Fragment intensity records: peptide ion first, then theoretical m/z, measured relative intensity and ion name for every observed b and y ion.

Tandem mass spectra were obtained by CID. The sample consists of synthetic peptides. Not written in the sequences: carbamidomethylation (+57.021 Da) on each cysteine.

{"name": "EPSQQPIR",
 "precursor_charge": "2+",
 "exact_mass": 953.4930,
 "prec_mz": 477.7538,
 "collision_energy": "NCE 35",
 "data": [[175.119,190,"y1"],[227.103,2,"b2"],[257.161,6,"y4 2+"],[288.203,23,"y2"],[314.135,4,"b3"],[321.190,19,"y5 2+"],[364.706,171,"y6 2+"],[385.256,1000,"y3"],[413.233,8,"y7 2+"],[442.193,11,"b4"],[513.314,377,"y4"],[570.252,6,"b5"],[641.373,11,"y5"],[667.305,1,"b6"],[728.405,38,"y6"],[780.389,5,"b7"],[825.458,1,"y7"]]}

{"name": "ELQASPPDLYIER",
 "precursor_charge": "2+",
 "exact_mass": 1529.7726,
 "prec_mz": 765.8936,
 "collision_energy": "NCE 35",
 "data": [[243.134,4,"b2"],[304.162,9,"y2"],[371.193,27,"b3"],[417.246,19,"y3"],[442.230,31,"b4"],[453.240,2,"y7 2+"],[501.766,66,"y8 2+"],[529.262,203,"b5"],[545.282,6,"y9 2+"],[580.309,26,"y4"],[626.314,6,"b6"],[644.830,73,"y11 2+"],[693.393,16,"y5"],[701.372,4,"y12 2+"],[723.367,1,"b7"],[808.420,6,"y6"],[838.394,3,"b8"],[905.473,31,"y7"],[951.478,7,"b9"],[1002.525,1000,"y8"],[1089.557,174,"y9"],[1114.542,12,"b10"],[1160.595,95,"y10"],[1227.626,9,"b11"],[1288.653,3,"y11"],[1356.668,7,"b12"],[1401.737,1,"y12"]]}

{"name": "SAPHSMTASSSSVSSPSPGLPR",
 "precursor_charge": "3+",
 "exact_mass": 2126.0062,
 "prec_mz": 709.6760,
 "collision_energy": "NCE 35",
 "data": [[240.614,1,"b5 2+"],[256.129,6,"b3"],[270.169,36,"y5 2+"],[272.172,142,"y2"],[306.134,3,"b6 2+"],[313.685,9,"y6 2+"],[356.658,2,"b7 2+"],[362.211,97,"y7 2+"],[385.256,14,"y3"],[392.176,2,"b8 2+"],[393.188,5,"b4"],[405.727,71,"y8 2+"],[435.692,4,"b9 2+"],[442.277,34,"y4"],[449.243,35,"y9 2+"],[479.208,11,"b10 2+"],[480.220,11,"b5"],[498.777,52,"y10 2+"],[522.724,20,"b11 2+"],[539.330,255,"y5"],[542.293,26,"y11 2+"],[566.240,73,"b12 2+"],[585.809,14,"y12 2+"],[611.261,17,"b6"],[615.775,364,"b13 2+"],[626.362,74,"y6"],[629.325,19,"y13 2+"],[659.291,443,"b14 2+"],[672.841,15,"y14 2+"],[702.807,15,"b15 2+"],[712.308,4,"b7"],[723.415,1000,"y7"],[751.333,32,"b16 2+"],[758.884,7,"y16 2+"],[783.345,26,"b8"],[794.849,255,"b17 2+"],[810.447,729,"y8"],[824.404,5,"y17 2+"],[843.375,18,"b18 2+"],[867.920,6,"y18 2+"],[870.377,32,"b9"],[871.886,28,"b19 2+"],[897.479,793,"y9"],[936.449,7,"y19 2+"],[957.409,25,"b10"],[976.955,15,"b21 2+"],[984.976,7,"y20 2+"],[996.547,54,"y10"],[1044.442,17,"b11"],[1083.579,15,"y11"],[1131.474,39,"b12"],[1170.611,6,"y12"],[1230.542,40,"b13"],[1257.643,1,"y13"],[1317.574,39,"b14"],[1404.606,45,"b15"],[1588.691,4,"b17"]]}

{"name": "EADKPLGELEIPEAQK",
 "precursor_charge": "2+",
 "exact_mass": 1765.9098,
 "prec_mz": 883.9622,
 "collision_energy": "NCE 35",
 "data": [[275.171,12,"y2"],[316.114,12,"b3"],[346.208,89,"y3"],[420.709,2,"b8 2+"],[444.209,41,"b4"],[464.261,2,"y8 2+"],[475.251,19,"y4"],[477.251,3,"b9 2+"],[541.262,8,"b5"],[557.293,11,"y10 2+"],[572.304,823,"y5"],[598.314,6,"b11 2+"],[646.840,3,"b12 2+"],[654.346,33,"b6"],[662.361,48,"y12 2+"],[685.388,213,"y6"],[711.362,20,"b13 2+"],[711.367,20,"b7"],[726.409,421,"y13 2+"],[746.880,9,"b14 2+"],[783.922,104,"y14 2+"],[810.909,34,"b15 2+"],[814.430,121,"y7"],[819.441,121,"y15 2+"],[840.410,70,"b8"],[927.515,175,"y8"],[953.494,49,"b9"],[1056.557,61,"y9"],[1082.536,117,"b10"],[1113.579,240,"y10"],[1195.620,542,"b11"],[1226.663,60,"y11"],[1292.673,13,"b12"],[1323.715,1000,"y12"],[1421.716,72,"b13"],[1451.810,3,"y13"],[1492.753,49,"b14"],[1566.837,5,"y14"],[1620.812,38,"b15"],[1637.875,1,"y15"]]}

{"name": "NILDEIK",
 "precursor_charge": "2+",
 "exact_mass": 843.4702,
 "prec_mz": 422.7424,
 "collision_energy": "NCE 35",
 "data": [[147.113,18,"y1"],[228.134,457,"b2"],[252.637,1,"y4 2+"],[260.197,56,"y2"],[309.179,3,"y5 2+"],[341.218,65,"b3"],[365.721,23,"y6 2+"],[389.239,12,"y3"],[456.245,6,"b4"],[504.266,132,"y4"],[585.288,30,"b5"],[617.350,1000,"y5"],[698.372,14,"b6"],[730.435,13,"y6"]]}

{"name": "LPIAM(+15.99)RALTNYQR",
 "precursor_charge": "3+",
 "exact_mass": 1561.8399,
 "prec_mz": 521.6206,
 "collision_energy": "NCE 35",
 "data": [[175.119,13,"y1"],[211.144,102,"b2"],[233.624,5,"y3 2+"],[290.646,5,"y4 2+"],[303.178,16,"y2"],[324.228,28,"b3"],[341.169,16,"y5 2+"],[349.705,4,"b6 2+"],[385.223,136,"b7 2+"],[395.265,16,"b4"],[433.230,3,"y7 2+"],[441.765,79,"b8 2+"],[466.241,32,"y3"],[492.289,21,"b9 2+"],[511.281,33,"y8 2+"],[542.301,7,"b5"],[549.310,20,"b10 2+"],[580.284,45,"y4"],[584.798,120,"y9 2+"],[620.317,608,"y10 2+"],[630.842,6,"b11 2+"],[676.859,1000,"y11 2+"],[681.331,112,"y5"],[694.871,19,"b12 2+"],[698.402,6,"b6"],[725.385,624,"y12 2+"],[769.439,16,"b7"],[794.416,18,"y6"],[865.453,5,"y7"],[882.523,10,"b8"],[983.571,1,"b9"]]}

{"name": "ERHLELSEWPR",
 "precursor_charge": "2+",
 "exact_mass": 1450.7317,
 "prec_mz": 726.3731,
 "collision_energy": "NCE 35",
 "data": [[272.172,41,"y2"],[286.151,60,"b2"],[333.172,1,"b5 2+"],[394.208,1,"y6 2+"],[423.210,17,"b3"],[433.230,9,"b7 2+"],[458.251,341,"y3"],[497.751,10,"b8 2+"],[515.272,2,"y8 2+"],[536.294,34,"b4"],[583.801,80,"y9 2+"],[587.294,30,"y4"],[590.791,12,"b9 2+"],[639.317,26,"b10 2+"],[661.852,1000,"y10 2+"],[665.337,161,"b5"],[674.326,81,"y5"],[778.421,36,"b6"],[787.410,265,"y6"],[865.453,41,"b7"],[916.452,119,"y7"],[994.495,394,"b8"],[1029.536,101,"y8"],[1166.595,314,"y9"],[1180.575,127,"b9"],[1277.627,29,"b10"],[1322.696,6,"y10"]]}

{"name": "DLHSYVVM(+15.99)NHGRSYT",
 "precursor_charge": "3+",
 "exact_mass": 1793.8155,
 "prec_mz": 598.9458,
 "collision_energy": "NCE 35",
 "data": [[227.108,2,"b4 2+"],[229.118,12,"b2"],[263.635,1,"y4 2+"],[283.129,3,"y2"],[292.145,1,"y5 2+"],[358.174,2,"b6 2+"],[360.675,73,"y6 2+"],[366.177,283,"b3"],[370.161,9,"y3"],[407.708,5,"b7 2+"],[417.696,48,"y7 2+"],[453.209,81,"b4"],[481.226,33,"b8 2+"],[491.214,93,"y8 2+"],[526.262,115,"y4"],[540.748,116,"y9 2+"],[583.283,201,"y5"],[590.282,172,"y10 2+"],[606.777,9,"b10 2+"],[616.273,23,"b5"],[635.288,9,"b11 2+"],[671.814,447,"y11 2+"],[713.338,27,"b12 2+"],[715.330,1000,"y12 2+"],[715.341,1000,"b6"],[720.342,93,"y6"],[756.854,18,"b13 2+"],[783.860,455,"y13 2+"],[814.409,60,"b7"],[834.385,88,"y7"],[838.386,79,"b14 2+"],[840.402,1,"y14 2+"],[961.445,19,"b8"],[981.421,32,"y8"],[1075.488,18,"b9"],[1080.489,11,"y9"],[1179.557,2,"y10"],[1212.547,1,"b10"],[1342.621,2,"y11"]]}

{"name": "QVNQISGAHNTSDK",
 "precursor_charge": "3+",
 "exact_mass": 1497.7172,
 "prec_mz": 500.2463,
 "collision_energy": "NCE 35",
 "data": [[147.113,20,"y1"],[175.090,1,"y3 2+"],[228.134,35,"b2"],[262.140,15,"y2"],[342.177,55,"b3"],[349.172,15,"y3"],[351.164,119,"y6 2+"],[386.683,49,"y7 2+"],[415.194,432,"y8 2+"],[450.219,51,"y4"],[458.710,1000,"y9 2+"],[468.238,17,"b9 2+"],[470.236,11,"b4"],[525.260,3,"b10 2+"],[564.262,101,"y5"],[579.281,172,"y11 2+"],[583.320,9,"b5"],[619.300,50,"b12 2+"],[636.302,785,"y12 2+"],[670.352,8,"b6"],[676.813,119,"b13 2+"],[685.837,42,"y13 2+"],[701.321,92,"y6"],[727.373,3,"b7"],[772.358,15,"y7"],[798.410,3,"b8"],[829.380,66,"y8"],[916.412,91,"y9"],[935.469,1,"b9"],[1029.496,9,"y10"],[1237.592,1,"b12"]]}

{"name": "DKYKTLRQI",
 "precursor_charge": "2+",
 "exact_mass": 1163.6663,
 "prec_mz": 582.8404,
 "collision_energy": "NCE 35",
 "data": [[244.129,62,"b2"],[260.160,14,"y2"],[265.176,5,"y4 2+"],[268.147,2,"b4 2+"],[407.193,127,"b3"],[416.262,60,"y3"],[453.264,11,"b7 2+"],[461.279,87,"y7 2+"],[517.293,180,"b8 2+"],[525.327,1000,"y8 2+"],[529.346,115,"y4"],[535.287,59,"b4"],[630.393,383,"y5"],[636.335,5,"b5"],[749.419,21,"b6"],[758.488,298,"y6"],[905.520,58,"b7"],[921.552,295,"y7"],[1033.579,1,"b8"]]}

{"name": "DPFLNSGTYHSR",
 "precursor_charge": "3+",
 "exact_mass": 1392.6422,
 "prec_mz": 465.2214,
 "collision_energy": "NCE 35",
 "data": [[175.119,99,"y1"],[200.109,22,"y3 2+"],[213.087,124,"b2"],[262.151,77,"y2"],[281.640,50,"y4 2+"],[332.164,33,"y5 2+"],[360.155,449,"b3"],[360.675,449,"y6 2+"],[399.210,144,"y3"],[404.191,265,"y7 2+"],[461.212,3,"y8 2+"],[473.239,112,"b4"],[517.754,1000,"y9 2+"],[562.273,127,"y4"],[566.757,67,"b10 2+"],[587.282,62,"b5"],[591.289,812,"y10 2+"],[610.273,34,"b11 2+"],[639.815,61,"y11 2+"],[663.321,39,"y5"],[674.314,46,"b6"],[720.342,105,"y6"],[731.336,28,"b7"],[807.374,34,"y7"],[832.384,17,"b8"],[921.417,22,"y8"],[995.447,3,"b9"],[1034.501,1,"y9"]]}

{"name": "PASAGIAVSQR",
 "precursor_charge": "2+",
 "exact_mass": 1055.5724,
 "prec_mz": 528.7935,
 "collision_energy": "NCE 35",
 "data": [[169.097,107,"b2"],[175.119,37,"y1"],[256.129,138,"b3"],[303.178,74,"y2"],[327.166,134,"b4"],[337.203,8,"y6 2+"],[365.714,8,"y7 2+"],[384.188,125,"b5"],[390.210,504,"y3"],[401.233,35,"y8 2+"],[444.749,24,"y9 2+"],[480.267,43,"y10 2+"],[489.278,411,"y4"],[497.272,549,"b6"],[560.315,1000,"y5"],[568.309,243,"b7"],[667.377,265,"b8"],[673.399,254,"y6"],[730.421,728,"y7"],[754.409,68,"b9"],[801.458,205,"y8"],[882.468,22,"b10"],[888.490,602,"y9"],[959.527,97,"y10"]]}

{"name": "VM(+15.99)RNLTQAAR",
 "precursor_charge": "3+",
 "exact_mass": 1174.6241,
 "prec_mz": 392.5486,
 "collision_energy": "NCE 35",
 "data": [[159.100,7,"y3 2+"],[175.119,65,"y1"],[202.110,4,"b3 2+"],[223.130,64,"y4 2+"],[246.156,97,"y2"],[247.111,33,"b2"],[259.131,16,"b4 2+"],[273.653,102,"y5 2+"],[315.673,176,"b5 2+"],[317.193,498,"y3"],[330.195,45,"y6 2+"],[366.197,622,"b6 2+"],[403.212,28,"b3"],[430.226,124,"b7 2+"],[445.252,1000,"y4"],[465.267,288,"y8 2+"],[465.745,288,"b8 2+"],[501.263,16,"b9 2+"],[517.255,61,"b4"],[538.785,288,"y9 2+"],[546.299,235,"y5"],[630.339,106,"b5"],[659.383,3,"y6"],[731.387,54,"b6"],[773.426,6,"y7"],[859.445,3,"b7"]]}